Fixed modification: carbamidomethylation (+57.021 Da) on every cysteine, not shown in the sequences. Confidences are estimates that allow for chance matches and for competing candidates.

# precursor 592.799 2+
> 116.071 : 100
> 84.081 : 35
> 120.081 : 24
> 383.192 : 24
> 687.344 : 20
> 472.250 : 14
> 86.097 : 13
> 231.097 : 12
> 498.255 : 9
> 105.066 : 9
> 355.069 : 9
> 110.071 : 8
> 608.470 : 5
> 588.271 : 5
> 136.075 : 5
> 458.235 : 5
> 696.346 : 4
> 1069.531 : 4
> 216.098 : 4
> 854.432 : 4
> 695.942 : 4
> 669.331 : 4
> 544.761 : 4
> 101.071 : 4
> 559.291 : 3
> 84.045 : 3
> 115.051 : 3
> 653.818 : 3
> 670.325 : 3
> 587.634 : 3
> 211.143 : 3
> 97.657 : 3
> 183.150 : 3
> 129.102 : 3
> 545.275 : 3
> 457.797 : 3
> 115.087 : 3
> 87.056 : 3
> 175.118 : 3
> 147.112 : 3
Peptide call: SQK[GG]TGAPLGDP
Match confidence: very strong
PTMs: a diglycine remnant of ubiquitin on K3; Formula: C49H81N15O19; Calculated mass: 1183.5833 Da; Bonds covered: 6 of 10; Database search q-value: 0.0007; Protein match: Probable ribonuclease ZC3H12D (Zc3h12d, Q8BIY3); Location: 523-533; Neutral mass: 1183.583 Da
Peaks accounted for: 116.071 [y1]; 383.192 [y4-H2O]; 687.344 [b6]; 472.250 [internal QK[GG]T]; 86.097 [imm(L/I)]; 231.097 [y2]; 498.255 [y5]; 458.235 [b3]; 1069.531 [b10]; 216.098 [b2]; 669.331 [b6-H2O]; 101.071 [imm(Q)]; 559.291 [b4]; 84.045 [imm(Q-NH3)]; 211.143 [internal PL]; 183.150 [internal PL-CO]

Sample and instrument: organism=Mus musculus. Recorded for this sample: material: macrophages; treatment: vehicle (PBS); extract: K-ε-GG ubiquitin remnant peptide enrichment. The peptides result from digestion with trypsin. These are HCD spectra acquired on Q Exactive.